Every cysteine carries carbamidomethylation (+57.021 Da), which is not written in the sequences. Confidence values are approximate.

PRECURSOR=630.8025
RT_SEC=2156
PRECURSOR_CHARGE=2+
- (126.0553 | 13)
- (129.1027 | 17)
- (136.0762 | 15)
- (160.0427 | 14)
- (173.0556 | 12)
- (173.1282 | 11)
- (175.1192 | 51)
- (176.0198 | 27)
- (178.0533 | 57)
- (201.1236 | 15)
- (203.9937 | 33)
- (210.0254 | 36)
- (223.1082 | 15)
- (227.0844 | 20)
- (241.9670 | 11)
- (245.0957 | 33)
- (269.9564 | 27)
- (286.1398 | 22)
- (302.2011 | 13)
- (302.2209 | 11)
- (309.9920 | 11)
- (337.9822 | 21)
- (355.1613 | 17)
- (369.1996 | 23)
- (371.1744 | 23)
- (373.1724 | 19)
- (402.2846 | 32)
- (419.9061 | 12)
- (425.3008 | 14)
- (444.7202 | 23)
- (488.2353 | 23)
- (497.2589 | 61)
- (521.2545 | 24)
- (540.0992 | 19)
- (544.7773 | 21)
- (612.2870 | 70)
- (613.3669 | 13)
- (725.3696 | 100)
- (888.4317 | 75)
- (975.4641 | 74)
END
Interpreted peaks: 175.1192 y1 | 369.1996 y3 | 497.2589 y4 | 612.2870 y5 | 725.3696 y6 | 888.4317 y7 | 444.7202 y7++ | 975.4641 y8 | 488.2353 y8++ | 544.7773 y9++ | 173.0556 b2 | 286.1398 b3 | 373.1724 b4 | 355.1613 b4-H2O | 173.1282 internal LS-CO | 201.1236 internal LS | 136.0762 immonium Y
Best candidate: GDLSYLDQGHR
Chance of being right: 99%
Matched intensity: 56%; Backbone bonds with an ion: 8 of 10; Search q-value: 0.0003; From protein: Rho GTPase-activating protein 35 (ARHGAP35, Q9NRY4); Protein positions: 1054-1064; Organism: Homo sapiens; Precursor neutral mass: 1259.590 Da; Order not shown by the fragments: G1-D2, G9-H10

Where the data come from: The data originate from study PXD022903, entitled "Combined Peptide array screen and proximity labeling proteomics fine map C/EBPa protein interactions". Species of origin: Homo sapiens. NB4 cells grown with 1 mM biotin and doxycycline for 24 h, RIPA lysis, neutravidin-agarose pulldown, LysC/trypsin digestion, C18 stage tips; Easy-nLC1200, 2 h C18 gradient, Q Exactive HF-X, DDA top20, label-free quantification. Conditions of this sample: strain: NB4; material: cells; genotype: BirA* ligase only (control); extract: neutravidin pulldown of biotinylated proteins; method: BioID, label-free DDA, Q Exactive HF-X. The peptides result from digestion with trypsin. Fragmentation = HCD.